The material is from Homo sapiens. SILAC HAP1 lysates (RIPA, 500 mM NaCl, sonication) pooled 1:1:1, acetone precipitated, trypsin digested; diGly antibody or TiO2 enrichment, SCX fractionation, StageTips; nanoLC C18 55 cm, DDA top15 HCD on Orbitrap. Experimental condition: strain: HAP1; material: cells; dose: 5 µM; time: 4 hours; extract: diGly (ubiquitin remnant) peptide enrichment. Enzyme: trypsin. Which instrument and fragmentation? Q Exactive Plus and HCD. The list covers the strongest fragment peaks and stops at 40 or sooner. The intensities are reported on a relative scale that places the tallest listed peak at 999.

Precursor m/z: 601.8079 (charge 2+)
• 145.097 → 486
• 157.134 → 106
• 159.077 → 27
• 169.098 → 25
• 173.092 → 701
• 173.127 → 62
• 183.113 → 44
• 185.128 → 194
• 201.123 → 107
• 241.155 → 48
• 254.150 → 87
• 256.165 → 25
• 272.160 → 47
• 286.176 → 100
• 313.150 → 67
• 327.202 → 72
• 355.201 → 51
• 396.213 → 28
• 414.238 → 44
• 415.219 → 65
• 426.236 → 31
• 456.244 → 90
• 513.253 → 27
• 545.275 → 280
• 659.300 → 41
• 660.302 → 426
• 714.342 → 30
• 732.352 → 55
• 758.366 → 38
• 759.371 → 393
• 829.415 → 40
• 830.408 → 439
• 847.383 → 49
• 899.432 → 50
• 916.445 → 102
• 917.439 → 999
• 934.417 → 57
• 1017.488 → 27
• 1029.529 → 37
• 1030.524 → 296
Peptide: TALSAVDMTQR(+10)
Estimated confidence: high
Calculated mass: 1201.6000 Da | Mass error: +1.0 ppm | Bonds covered: 8 of 10 | Organism: Homo sapiens
What each peak is: 185.128 y1 | 414.238 y3 | 545.275 y4 | 660.302 y5 | 759.371 y6 | 830.408 y7 | 917.439 y8 | 1030.524 y9 | 173.092 b2 | 286.176 b3 | 899.432 y8-H2O | 355.201 b4-H2O | 426.236 b5-H2O | 145.097 a2 | 159.077 int. SA | 173.127 int. LS-CO | 183.113 int. LS-H2O | 201.123 int. LS | 254.150 int. ALS-H2O | 272.160 int. ALS